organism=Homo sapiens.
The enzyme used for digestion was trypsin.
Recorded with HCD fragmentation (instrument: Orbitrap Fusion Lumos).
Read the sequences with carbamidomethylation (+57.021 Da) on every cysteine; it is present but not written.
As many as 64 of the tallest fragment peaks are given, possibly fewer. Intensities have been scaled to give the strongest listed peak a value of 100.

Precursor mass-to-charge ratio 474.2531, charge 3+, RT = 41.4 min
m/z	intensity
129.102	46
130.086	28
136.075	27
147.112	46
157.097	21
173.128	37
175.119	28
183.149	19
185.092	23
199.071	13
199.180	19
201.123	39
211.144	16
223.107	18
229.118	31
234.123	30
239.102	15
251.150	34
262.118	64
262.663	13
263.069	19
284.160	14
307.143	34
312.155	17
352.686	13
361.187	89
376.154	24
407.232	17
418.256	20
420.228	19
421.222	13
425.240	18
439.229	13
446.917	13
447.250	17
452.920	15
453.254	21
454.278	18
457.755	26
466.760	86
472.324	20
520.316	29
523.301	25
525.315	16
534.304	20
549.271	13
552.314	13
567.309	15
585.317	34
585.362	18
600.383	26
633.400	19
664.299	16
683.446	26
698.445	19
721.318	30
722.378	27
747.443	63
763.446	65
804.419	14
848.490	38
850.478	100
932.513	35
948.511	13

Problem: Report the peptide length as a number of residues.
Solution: 12 residues in total.

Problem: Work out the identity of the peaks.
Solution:
129.102,y_1-H2O
130.086,y_1-NH3
147.112,y_1
199.071,b_2-CH4SO
263.069,b_2
312.155,b_3-CH4SO
376.154,b_3
425.240,y_11+++
452.920,precursor-CH4SO+++
453.254,precursor-CH4SO+++ isotope
454.278,y_4
466.760,y_8++
523.301,y_9++
585.317,y_5
722.378,y_6
932.513,y_8

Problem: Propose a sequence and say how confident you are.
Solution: M[Oxidation]DLLPLHMGLHK
Est. probability: 0.99
Further peaks fit a co-eluting peptide: SLHTLFGDELCK, charge 3, m/z 473.90; its peaks: b_2 201.123, y_2 307.143, y_3 420.228, b_4 439.229, y_4 549.271, b_5 552.314, y_5 664.299, y_6 721.318